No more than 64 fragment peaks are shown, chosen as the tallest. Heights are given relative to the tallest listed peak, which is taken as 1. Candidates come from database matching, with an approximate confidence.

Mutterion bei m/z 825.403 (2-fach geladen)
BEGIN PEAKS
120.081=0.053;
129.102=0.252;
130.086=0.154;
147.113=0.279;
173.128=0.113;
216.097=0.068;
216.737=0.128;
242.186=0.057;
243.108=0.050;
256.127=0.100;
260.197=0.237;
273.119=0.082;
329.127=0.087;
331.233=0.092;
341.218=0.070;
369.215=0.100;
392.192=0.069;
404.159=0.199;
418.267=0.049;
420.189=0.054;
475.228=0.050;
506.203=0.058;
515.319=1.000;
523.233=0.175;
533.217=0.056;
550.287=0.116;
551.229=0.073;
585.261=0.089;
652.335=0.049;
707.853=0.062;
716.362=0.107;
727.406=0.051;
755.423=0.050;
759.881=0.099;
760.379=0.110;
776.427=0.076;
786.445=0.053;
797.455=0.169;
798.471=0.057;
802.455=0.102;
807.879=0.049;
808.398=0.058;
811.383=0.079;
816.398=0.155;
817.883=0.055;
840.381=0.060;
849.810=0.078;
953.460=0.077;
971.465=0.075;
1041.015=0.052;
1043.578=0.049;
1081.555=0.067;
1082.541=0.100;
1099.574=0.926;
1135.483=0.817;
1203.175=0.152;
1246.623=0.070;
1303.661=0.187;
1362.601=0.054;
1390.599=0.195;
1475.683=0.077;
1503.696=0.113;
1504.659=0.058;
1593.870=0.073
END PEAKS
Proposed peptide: MSQGFPSERDPSALK - very high
Modified residues: none; Formula: C70H112N20O24S; Explained intensity: 75%; Cleavages seen: 11 of 14; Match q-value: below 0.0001; Protein match: Eukaryotic translation initiation factor 4 gamma 3 (Eif4g3, Q80XI3); Protein positions: 543-557; Species: Mus musculus
Peak annotations:
| m/z | ion |
|---|---|
| 120.081 | Imm-F |
| 129.102 | y1-H2O |
| 130.086 | y1-NH3 |
| 147.113 | y1 |
| 216.097 | SQ internal |
| 242.186 | y2-H2O |
| 256.127 | PSA internal |
| 260.197 | y2 |
| 273.119 | SQG internal |
| 329.127 | b3-H2O |
| 331.233 | y3 |
| 369.215 | PSAL internal |
| 404.159 | b4 |
| 418.267 | y4 |
| 420.189 | SQGF internal |
| 515.319 | y5 |
| 523.233 | a5 |
| 533.217 | b5-H2O |
| 550.287 | y10++ |
| 551.229 | b5 |
| 585.261 | PSERD internal |
| 652.335 | y12++ |
| 707.853 | y13-NH3++ |
| 716.362 | y13++ |
| 759.881 | y14++ |
| 760.379 | y14++ 13C |
| 786.445 | y7 |
| 816.398 | parent-H2O++ |
| 1081.555 | y10-H2O |
| 1082.541 | y10-NH3 |
| 1099.574 | y10 |
| 1135.483 | b10 |
| 1303.661 | y12 |
| 1362.601 | a13 |
| 1390.599 | b13 |
| 1503.696 | b14 |

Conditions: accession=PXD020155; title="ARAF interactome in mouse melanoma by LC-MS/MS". Source organism: Mus musculus. Sample conditions: strain: NRAS-mutated mouse melanoma cells; material: cultured melanoma cells; medium: HAM F-12 with 10% fetal bovine serum; extract: anti-ARAF immunoprecipitation, on-bead tryptic digest. Proteins were proteolysed with trypsin. The measurements used Q Exactive HF-X as the mass spectrometer and HCD for fragmentation.